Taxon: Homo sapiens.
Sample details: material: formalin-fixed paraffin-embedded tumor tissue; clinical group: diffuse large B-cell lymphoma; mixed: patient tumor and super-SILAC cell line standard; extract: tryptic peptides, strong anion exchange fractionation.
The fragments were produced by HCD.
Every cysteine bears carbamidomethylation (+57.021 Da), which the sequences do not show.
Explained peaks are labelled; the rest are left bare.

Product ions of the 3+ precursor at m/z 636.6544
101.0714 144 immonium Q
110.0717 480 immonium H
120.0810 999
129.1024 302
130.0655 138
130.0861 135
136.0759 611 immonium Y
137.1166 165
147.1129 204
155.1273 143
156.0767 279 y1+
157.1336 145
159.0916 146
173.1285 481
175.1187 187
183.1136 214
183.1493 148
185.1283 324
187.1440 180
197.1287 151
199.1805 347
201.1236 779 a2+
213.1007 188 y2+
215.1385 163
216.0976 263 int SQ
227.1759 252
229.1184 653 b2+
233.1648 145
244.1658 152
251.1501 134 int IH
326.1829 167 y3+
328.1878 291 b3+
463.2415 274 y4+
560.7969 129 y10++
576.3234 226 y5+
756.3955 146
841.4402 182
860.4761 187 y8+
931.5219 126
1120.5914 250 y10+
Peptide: LDVMSQNPYNAVIHLGH
ID confidence: 99%
Explained intensity: 48%
Neutral mass: 1906.941 Da